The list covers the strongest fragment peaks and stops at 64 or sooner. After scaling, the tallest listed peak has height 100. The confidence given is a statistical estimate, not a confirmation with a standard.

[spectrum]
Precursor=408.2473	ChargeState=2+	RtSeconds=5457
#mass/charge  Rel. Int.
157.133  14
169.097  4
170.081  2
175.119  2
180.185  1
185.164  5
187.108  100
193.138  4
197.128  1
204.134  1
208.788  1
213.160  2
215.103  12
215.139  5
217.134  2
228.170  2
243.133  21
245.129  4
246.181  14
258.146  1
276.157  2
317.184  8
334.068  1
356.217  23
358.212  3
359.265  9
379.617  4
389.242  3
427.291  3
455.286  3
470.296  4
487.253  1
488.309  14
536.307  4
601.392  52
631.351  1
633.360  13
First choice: DVLELVK - 98%
Modifications: none
Molecular formula: C37H66N8O12
Bond coverage: 4 of 6
Source protein: GDP-mannose:di-myo-inositol-1,3'-phosphate beta-1,2-mannosyltransferase (mds, O67214)
Protein positions: 302-308
Organism: Aquifex aeolicus
Peak labels:
| m/z | ion |
|---|---|
| 185.164 | int(VL-CO) |
| 187.108 | a2 |
| 213.160 | int(VL) |
| 215.103 | b2 |
| 215.139 | int(LE-CO) |
| 228.170 | y2-H2O |
| 243.133 | int(LE) |
| 246.181 | y2 |
| 356.217 | int(LEL) |
| 359.265 | y3 |
| 455.286 | int(VLEL) |
| 470.296 | y4-H2O |
| 488.309 | y4 |
| 601.392 | y5 |

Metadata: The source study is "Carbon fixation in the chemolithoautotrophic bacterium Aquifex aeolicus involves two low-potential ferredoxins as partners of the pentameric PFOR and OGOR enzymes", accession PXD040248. The sample material stems from Aquifex aeolicus. Sample conditions: strain: VF5; material: cells; medium: SME mineral medium with thiosulfate under H2/CO2; time: late exponential phase; extract: total protein extract (5% SDS), S-Trap digestion. Digestion of the proteins employed trypsin. Data were collected with HCD fragmentation on Q Exactive.